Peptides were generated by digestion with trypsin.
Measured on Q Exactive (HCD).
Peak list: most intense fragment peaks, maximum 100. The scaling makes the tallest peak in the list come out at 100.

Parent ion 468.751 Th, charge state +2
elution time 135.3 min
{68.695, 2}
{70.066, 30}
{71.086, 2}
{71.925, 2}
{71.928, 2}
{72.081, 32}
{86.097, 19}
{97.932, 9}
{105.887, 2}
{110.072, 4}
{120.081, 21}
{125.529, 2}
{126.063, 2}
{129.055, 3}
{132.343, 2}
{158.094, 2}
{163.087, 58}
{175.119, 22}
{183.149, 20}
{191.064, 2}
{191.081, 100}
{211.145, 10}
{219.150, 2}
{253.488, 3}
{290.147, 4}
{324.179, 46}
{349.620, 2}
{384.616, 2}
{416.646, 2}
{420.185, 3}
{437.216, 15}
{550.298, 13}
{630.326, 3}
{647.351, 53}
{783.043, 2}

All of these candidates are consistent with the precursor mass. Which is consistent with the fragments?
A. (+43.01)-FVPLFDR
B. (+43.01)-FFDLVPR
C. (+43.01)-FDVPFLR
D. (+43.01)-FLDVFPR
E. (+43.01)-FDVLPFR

It is A, (+43.01)-FVPLFDR.

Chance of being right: 90%
Fragment ions: immonium P 70.066 | immonium V 72.081 | immonium L/I 86.097 | immonium F 120.081 | y1-NH3 158.094 | a1 163.087 | y1 175.119 | PL-CO internal 183.149 | b1 191.081 | PL internal 211.145 | b2 290.147 | y5^2 324.179 | y3-NH3 420.185 | y3 437.216 | y4 550.298 | y5-NH3 630.326 | b5 647.351